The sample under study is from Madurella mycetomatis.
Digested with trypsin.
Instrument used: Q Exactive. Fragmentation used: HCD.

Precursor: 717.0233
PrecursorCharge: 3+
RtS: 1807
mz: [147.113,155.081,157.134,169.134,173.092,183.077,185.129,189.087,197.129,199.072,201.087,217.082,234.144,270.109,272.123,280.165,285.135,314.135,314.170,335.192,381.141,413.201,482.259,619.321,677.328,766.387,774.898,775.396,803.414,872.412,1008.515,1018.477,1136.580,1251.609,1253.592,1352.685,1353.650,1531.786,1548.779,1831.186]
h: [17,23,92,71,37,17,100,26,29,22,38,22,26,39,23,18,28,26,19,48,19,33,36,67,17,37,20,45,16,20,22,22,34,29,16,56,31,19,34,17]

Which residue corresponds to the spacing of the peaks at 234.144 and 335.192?
Difference 101.048, in line with threonine (T) (residue mass 101.048).

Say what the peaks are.
- y1, 147.113
- a2, 157.134
- internal-PV-CO, 169.134
- internal-AE-CO, 173.092
- internal-AE-H2O, 183.077
- b2, 185.129
- internal-TS, 189.087
- internal-PV, 197.129
- internal-SE-H2O, 199.072
- internal-AE, 201.087
- internal-SE, 217.082
- y2, 234.144
- internal-AEA, 272.123
- internal-FH, 285.135
- internal-SEP, 314.135
- b3, 314.170
- y3, 335.192
- internal-SEPV, 413.201
- y4, 482.259
- y5, 619.321
- y6, 766.387
- y14 2+, 774.898
- y8, 1008.515
- y19 2+, 1018.477
- y10, 1136.580
- y11, 1251.609
- y14, 1548.779

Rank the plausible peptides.
LAEASEPVTDGANKFHFTSK (0.99)

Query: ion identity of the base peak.
m/z 185.129 represents b2, namely the first 2 residues (LA), charge 1+.